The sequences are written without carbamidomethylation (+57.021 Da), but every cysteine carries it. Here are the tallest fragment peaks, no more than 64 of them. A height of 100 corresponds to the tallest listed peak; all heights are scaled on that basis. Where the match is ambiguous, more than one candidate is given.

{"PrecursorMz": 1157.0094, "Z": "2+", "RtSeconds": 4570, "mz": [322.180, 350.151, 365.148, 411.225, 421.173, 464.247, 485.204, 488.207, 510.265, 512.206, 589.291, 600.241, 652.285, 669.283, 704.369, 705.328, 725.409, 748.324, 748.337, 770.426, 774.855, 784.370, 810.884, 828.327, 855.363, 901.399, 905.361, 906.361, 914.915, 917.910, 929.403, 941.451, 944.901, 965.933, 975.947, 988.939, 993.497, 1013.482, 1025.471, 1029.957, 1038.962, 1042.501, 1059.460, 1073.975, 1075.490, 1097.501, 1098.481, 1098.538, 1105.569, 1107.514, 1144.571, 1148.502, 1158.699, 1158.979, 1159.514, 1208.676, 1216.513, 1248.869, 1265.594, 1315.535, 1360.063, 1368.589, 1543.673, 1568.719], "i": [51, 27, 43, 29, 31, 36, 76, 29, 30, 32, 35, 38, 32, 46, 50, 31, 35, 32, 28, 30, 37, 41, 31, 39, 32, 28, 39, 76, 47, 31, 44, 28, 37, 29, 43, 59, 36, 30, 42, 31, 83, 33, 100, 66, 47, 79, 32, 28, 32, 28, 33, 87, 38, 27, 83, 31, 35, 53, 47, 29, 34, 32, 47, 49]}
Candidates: {"LEFAQDAHGQPDVSAFDFTSM": 0.80, "other": 0.20}
Precursor neutral mass: 2312.004 Da
Labelled peaks:
421.173 internal SAFD
485.204 y4
589.291 b5
600.241 y5
748.337 b14^2
774.855 b15-H2O^2
905.361 y8
914.915 b17^2
1029.957 b19-H2O^2
1038.962 b19^2
1073.975 b20-NH3^2
1097.501 b10
1148.502 prec-NH3^2
1216.513 y11

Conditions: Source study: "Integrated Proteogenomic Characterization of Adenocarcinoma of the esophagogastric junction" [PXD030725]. Taxon: Homo sapiens. Proteomic and phosphoproteomic profiling of esophagogastric junction adenocarcinoma tumors and paired normal adjacent tissues from patients. The design supports tumor versus normal adjacent tissue comparisons and comparison of proteomic subtypes among tumors. The sample: material: esophagogastric junction tissue. The digestion used trypsin. The spectra were recorded on autoflex.